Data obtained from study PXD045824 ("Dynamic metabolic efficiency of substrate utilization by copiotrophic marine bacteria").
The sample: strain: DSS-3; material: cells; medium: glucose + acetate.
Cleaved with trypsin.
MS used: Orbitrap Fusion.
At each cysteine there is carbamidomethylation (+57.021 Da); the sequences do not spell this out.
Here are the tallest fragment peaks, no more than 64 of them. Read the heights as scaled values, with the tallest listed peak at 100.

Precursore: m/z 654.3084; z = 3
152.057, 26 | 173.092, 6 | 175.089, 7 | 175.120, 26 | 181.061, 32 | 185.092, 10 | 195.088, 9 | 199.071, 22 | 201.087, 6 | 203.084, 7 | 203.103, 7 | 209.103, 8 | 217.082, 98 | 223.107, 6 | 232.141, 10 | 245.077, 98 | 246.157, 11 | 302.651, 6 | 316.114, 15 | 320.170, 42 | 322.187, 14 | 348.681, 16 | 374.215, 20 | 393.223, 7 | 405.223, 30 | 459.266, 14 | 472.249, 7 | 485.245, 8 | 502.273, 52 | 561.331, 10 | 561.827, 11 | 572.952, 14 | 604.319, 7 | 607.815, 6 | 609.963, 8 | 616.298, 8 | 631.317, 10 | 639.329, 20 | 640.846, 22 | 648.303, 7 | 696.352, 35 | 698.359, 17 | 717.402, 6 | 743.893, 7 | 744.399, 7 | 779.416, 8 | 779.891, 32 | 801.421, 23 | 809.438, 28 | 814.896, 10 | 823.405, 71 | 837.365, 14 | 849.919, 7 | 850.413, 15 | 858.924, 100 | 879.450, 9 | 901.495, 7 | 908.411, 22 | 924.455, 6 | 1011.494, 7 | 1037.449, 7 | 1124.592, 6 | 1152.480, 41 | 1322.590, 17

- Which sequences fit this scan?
  DEASYDRLSDLGHQQAR
How sure: confident
Other candidates: none in contention

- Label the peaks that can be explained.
  173.092: EA-CO internal
175.120: y1
195.088: GH internal
201.087: EA internal
217.082: a2
245.077: b2
246.157: y2
316.114: b3
320.170: y5^2
348.681: y6^2
374.215: y3
405.223: y7^2
472.249: DRLS internal
485.245: y4-NH3
502.273: y4
572.952: y15^3
639.329: y5
640.846: y11^2
648.303: precursor-H2O^3
696.352: y6
698.359: y12^2
779.891: y13^2
809.438: y7
814.896: y14-NH3^2
823.405: y14^2
849.919: y15-H2O^2
850.413: y15-NH3^2
858.924: y15^2
1011.494: y9
1037.449: b9
1152.480: b10
1322.590: b12
Probable second peptide in the scan: TTTTVGLGDGLNR/2 at m/z 652.84, with b2 203.103, y4 459.266, y6 631.317, y7 744.399, y8 801.421